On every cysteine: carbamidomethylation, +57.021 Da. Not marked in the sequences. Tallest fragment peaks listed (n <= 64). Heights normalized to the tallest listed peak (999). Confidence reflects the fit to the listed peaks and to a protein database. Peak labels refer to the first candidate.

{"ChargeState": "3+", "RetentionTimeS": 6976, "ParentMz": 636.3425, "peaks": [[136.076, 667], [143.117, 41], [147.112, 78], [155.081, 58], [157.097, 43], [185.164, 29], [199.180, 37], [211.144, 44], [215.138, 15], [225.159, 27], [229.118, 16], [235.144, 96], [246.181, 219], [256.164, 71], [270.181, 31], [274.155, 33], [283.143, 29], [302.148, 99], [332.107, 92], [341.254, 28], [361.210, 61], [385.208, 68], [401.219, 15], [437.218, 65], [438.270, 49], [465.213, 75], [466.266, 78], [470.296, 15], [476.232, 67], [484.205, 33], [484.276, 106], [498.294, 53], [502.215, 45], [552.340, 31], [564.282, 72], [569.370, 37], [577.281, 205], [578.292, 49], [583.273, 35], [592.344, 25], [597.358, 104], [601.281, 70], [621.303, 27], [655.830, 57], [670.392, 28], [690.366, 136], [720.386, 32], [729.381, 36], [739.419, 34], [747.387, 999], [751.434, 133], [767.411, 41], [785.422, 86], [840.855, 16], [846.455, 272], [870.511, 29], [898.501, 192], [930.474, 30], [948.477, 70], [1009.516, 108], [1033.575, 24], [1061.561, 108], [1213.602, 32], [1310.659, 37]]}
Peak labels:
y1 +K	147.112
y2 +V	246.181
y3 +D	361.210
y4 +D	476.232
y5 +T	577.281
y6 +L	690.366
y7 +G	747.387
y8 +V	846.455
y9 +Y	1009.516
y11 +GF	1213.602
y12 +P	1310.659
y12^2	655.830
b2 +VG	157.097
b3 +V	256.164
b5 +LD	484.276
b6 +I	597.358
b8 +PG	751.434
b9 +F	898.501
b10 +Y	1061.561
y7-H2O	729.381
b5-H2O	466.266
a9	870.511
a10	1033.575
int PG	155.081
int IP	211.144
int LT	215.138
int LD	229.118
int GVL	270.181
int PGF	302.148
int TDD	332.107
int GVLD	385.208
int PGFY	465.213
int PGFYV	564.282
int PGFYVG	621.303
immonium Y	136.076
Sequence: VGVLDIPGFYVGLTDDVK
How sure: very strong
Modified residues: none | Chemical formula: C89H139N19O27 | Monoisotopic mass: 1906.0088 Da | Bonds covered: 15 of 17 | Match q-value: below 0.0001 | Neutral mass: 1906.006 Da | Order taken from the database: V1-G2, L4-D5

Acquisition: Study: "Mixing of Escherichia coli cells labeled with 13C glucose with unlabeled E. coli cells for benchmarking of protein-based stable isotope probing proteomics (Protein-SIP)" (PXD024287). The sample was taken from Escherichia coli. SDT lysis at 95 °C, FASP tryptic digestion; 400 ng peptides on a C18 precolumn and 50 cm PepMap C18 EASY-Spray column, 140 min gradient, Q Exactive Plus, MS1 resolution 70,000. Sample conditions: strain: K-12; material: cell pellet; medium: M9 minimal medium with glucose. Digested with trypsin. Data were collected with HCD fragmentation on Q Exactive Plus.